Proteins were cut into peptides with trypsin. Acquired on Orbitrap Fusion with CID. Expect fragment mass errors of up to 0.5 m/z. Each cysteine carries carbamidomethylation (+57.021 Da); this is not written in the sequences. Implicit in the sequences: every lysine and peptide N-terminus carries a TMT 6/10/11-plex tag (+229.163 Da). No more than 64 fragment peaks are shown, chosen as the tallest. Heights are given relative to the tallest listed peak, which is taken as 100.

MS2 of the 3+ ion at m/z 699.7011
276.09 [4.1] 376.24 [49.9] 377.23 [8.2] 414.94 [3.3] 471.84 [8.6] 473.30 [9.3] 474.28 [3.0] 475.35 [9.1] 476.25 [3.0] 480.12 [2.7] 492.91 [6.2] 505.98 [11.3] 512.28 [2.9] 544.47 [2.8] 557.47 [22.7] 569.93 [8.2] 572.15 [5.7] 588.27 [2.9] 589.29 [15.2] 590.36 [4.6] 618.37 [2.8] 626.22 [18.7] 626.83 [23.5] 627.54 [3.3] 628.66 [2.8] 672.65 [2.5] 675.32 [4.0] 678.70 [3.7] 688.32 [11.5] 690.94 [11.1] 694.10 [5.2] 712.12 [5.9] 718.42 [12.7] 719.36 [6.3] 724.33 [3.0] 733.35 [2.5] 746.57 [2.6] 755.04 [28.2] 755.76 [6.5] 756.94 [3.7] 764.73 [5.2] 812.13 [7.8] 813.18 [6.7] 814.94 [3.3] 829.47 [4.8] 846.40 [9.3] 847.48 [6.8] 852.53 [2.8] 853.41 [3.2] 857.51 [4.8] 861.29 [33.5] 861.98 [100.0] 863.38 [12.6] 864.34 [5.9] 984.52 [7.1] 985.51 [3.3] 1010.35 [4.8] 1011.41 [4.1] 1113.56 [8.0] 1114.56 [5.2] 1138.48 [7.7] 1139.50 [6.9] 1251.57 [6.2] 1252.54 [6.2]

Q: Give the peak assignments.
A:
m/z 376.24: y1
m/z 475.35: y2
m/z 589.29: y3
m/z 718.42: y4
m/z 846.40: y5
m/z 544.47: y7(2+)
m/z 863.38: b6
m/z 1010.35: b7
m/z 505.98: b7(2+)
m/z 1138.48: b8
m/z 569.93: b8(2+)
m/z 1251.57: b9
m/z 626.22: b9(2+)
m/z 755.04: b11(2+)
m/z 861.29: b13(2+)
m/z 829.47: y5-NH3
m/z 377.23: y1+i
m/z 476.25: y2+i
m/z 590.36: y3+i
m/z 719.36: y4+i
m/z 864.34: b6+i
m/z 1139.50: b8+i

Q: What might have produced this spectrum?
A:
#1 VCGDAMFQLQENVK, 0.99

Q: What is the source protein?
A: Integrin alpha-7 (ITGA7, Q13683), residues 614 to 627.

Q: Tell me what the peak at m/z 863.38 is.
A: It is b6 at m/z 863.38: the first 6 residues (VCGDAM), charge 1+.

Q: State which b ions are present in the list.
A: b6, b7, b8, b9, b11 and b13.

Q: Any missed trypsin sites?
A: Missed cleavages: none.